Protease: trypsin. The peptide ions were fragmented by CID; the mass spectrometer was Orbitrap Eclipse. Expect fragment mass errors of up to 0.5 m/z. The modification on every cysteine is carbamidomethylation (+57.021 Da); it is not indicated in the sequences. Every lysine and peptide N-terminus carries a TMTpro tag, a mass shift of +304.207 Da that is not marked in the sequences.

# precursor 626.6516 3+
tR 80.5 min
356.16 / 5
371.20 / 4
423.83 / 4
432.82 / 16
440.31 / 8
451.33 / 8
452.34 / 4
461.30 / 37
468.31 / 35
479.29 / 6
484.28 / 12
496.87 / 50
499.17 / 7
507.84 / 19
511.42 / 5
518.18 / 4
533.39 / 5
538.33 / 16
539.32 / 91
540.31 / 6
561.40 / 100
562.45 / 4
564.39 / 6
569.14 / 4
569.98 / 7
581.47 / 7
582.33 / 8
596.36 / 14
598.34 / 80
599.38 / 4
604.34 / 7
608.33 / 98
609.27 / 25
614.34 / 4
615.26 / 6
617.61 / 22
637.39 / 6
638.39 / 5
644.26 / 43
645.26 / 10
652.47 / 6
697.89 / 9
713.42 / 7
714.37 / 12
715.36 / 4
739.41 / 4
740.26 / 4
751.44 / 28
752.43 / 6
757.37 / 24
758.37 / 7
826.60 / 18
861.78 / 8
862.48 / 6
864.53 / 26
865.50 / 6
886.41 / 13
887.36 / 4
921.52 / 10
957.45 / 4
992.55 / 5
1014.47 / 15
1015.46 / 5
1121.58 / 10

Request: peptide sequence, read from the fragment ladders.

The neutral mass of the precursor (m/z 626.6516, 3+) is 1876.933 Da.

The y ladder begins at 19.018 (water plus a proton) and is read from the C-terminus:
y 356.16: +337.14 = an open gap
y 484.28: +128.12 = Q
y 644.26: +159.98 = C(+57.02)
y 757.37: +113.11 = L/I
y 886.41: +129.04 = E
y 957.45: +71.04 = A
y 1014.47: +57.02 = G
Spacing between the final y ion and MH+: 863.47 = an open gap

b series, read from the N-terminus, beginning at a proton (1.007):
b2 533.39: +532.38 = a mass that would fit D + L/I, or E + V, or M + P, or N + N, after taking off the terminal +304.21
b3 604.34: +70.95 = A
b4 751.44: +147.10 = F
b5 864.53: +113.09 = L/I
b6 921.52: +56.99 = G
b7 992.55: +71.03 = A
b8 1121.58: +129.03 = E

These singly charged ions give only part of the sequence: {532.38}AFLGAELCQ{337.14}. I and L are not distinguished.

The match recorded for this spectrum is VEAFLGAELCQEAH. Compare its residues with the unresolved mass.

The gap of 532.38 is [TMTpro]-VE, calculated 532.318.
The gap of 337.14 is EAH, calculated 337.139.
Calculated mass 1876.931 Da; observed 1876.933 Da.

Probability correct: 0.99
Marked peaks:
| m/z | ion |
|---|---|
| 356.16 | y3 |
| 432.82 | b5++ |
| 461.30 | b6++ |
| 479.29 | y8++ |
| 484.28 | y4 |
| 496.87 | b7++ |
| 507.84 | y9++ |
| 533.39 | b2 |
| 561.40 | b8++ |
| 564.39 | y10++ |
| 604.34 | b3 |
| 644.26 | y5 |
| 645.26 | y5 isotope |
| 697.89 | b10++ |
| 739.41 | y6-H2O |
| 751.44 | b4 |
| 752.43 | b4 isotope |
| 757.37 | y6 |
| 758.37 | y6 isotope |
| 826.60 | b12++ |
| 861.78 | b13++ |
| 864.53 | b5 |
| 865.50 | b5 isotope |
| 886.41 | y7 |
| 887.36 | y7 isotope |
| 921.52 | b6 |
| 957.45 | y8 |
| 992.55 | b7 |
| 1014.47 | y9 |
| 1015.46 | y9 isotope |
| 1121.58 | b8 |